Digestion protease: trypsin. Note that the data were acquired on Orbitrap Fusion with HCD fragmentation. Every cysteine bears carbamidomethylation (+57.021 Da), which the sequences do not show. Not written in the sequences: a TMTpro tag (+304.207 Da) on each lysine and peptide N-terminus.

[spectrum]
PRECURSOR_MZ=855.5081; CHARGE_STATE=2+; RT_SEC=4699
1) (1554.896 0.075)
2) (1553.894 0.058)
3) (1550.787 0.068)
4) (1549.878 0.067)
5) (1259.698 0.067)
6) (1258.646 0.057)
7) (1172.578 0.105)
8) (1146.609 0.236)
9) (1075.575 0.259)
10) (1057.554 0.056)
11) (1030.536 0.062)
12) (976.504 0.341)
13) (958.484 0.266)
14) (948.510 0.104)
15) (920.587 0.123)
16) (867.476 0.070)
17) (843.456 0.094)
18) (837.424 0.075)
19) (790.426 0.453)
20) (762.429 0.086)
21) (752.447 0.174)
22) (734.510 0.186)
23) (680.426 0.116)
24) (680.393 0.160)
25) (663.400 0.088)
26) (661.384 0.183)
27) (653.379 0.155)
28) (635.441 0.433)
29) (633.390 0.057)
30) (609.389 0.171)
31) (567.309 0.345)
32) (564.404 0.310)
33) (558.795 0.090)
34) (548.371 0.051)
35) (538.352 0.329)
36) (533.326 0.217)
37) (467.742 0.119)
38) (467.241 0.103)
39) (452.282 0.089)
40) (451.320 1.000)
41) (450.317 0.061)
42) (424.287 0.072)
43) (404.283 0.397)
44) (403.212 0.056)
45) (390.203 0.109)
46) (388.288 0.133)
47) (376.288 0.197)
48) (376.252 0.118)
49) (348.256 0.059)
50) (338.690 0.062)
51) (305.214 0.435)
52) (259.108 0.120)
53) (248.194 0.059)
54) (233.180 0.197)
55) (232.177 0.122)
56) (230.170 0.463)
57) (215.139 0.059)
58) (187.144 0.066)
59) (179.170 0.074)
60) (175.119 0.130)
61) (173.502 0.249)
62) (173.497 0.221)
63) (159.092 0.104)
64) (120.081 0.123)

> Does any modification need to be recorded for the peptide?
Nope.

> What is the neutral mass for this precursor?
1709.002 Da. Working: subtract the proton mass 1.00728 from the m/z, then multiply by 2.

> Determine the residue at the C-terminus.
That is lysine (K).

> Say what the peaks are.
imm W (159.092), cleaved tag (305.214), a1 (376.288), b1 (404.283), y1 (451.320), y5-NH3 2+ (452.282), b2 (533.326), y2 (564.404), a3 (633.390), y3 (635.441), b3 (661.384), y4 (734.510), a4 (762.429), b4 (790.426), y5 (920.587), a5 (948.510), b5 (976.504), b6-H2O (1057.554), b6 (1075.575), b7 (1146.609), b8 (1259.698)

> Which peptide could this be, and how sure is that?
VEQEWVAIK (0.99)